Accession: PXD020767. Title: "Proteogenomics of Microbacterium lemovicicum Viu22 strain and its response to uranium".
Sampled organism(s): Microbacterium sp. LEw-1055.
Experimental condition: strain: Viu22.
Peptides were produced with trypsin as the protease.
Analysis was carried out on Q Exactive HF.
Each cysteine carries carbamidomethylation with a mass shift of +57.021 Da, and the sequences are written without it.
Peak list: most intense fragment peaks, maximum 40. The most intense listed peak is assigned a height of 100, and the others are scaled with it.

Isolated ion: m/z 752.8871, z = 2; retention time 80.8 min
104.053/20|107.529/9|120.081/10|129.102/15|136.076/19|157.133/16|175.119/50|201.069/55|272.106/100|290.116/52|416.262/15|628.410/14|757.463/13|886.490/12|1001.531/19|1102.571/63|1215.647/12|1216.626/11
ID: MSALTDEELVQLR (prob. 99%)
Modifications: none | Monoisotopic mass: 1503.7603 Da | Precursor error: -0.4 ppm | Matched intensity: 84% | Bonds covered: 8 of 12 | Order not fixed by the main ion series: M1-A3, L9-V10, Q11-L12
Assignments:
- y1, 175.12
- y3, 416.26
- y5, 628.41
- y6, 757.46
- y7, 886.49
- y8, 1001.53
- y9, 1102.57
- y10, 1215.65
- b3, 290.12
- b2-H2O, 201.07
- b3-H2O, 272.11
- immonium M, 104.05